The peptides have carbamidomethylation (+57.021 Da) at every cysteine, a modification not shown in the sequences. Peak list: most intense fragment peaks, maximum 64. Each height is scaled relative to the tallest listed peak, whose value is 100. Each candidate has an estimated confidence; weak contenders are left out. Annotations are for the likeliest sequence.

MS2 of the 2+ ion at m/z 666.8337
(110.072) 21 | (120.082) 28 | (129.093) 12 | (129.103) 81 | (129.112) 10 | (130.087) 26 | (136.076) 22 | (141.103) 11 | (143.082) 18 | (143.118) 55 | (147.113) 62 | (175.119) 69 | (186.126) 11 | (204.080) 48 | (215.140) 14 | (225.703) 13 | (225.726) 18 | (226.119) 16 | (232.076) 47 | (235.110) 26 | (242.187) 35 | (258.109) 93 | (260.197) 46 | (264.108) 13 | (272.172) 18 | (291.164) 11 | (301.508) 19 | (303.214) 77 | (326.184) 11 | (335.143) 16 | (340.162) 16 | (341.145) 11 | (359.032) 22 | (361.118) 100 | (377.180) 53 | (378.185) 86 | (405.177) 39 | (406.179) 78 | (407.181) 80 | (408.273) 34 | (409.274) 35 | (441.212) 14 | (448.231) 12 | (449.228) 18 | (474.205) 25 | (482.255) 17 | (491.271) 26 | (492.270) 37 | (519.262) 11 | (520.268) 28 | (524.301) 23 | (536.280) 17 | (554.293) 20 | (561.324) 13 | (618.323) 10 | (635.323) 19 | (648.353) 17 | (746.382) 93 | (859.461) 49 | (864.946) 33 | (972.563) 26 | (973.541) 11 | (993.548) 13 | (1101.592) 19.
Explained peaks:
ion	m/z
y1 +R	175.119
y2 +K	303.214
y5 +EAD	618.323
y7 +GA	746.382
y8 +L	859.461
y10 +EL	1101.592
b2 +CA	232.076
b3 +E	361.118
b4 +L	474.205
a2	204.080
internal GAE	258.109
Top candidate: CAELLGAEADKR
Confidence in the match: secure, 99%
Modified residues: only the fixed ones
Elemental formula: C54H93N17O20S
Mass error: +1.9 ppm
Cleavages seen: 7 of 11
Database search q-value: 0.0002
Observed mass: 1331.653 Da

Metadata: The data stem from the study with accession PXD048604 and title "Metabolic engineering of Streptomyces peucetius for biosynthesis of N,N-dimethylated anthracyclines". The sample originates from Streptomyces peucetius subsp. caesius. enzyme=trypsin. Spectra were acquired by HCD fragmentation; the instrument was Q Exactive HF.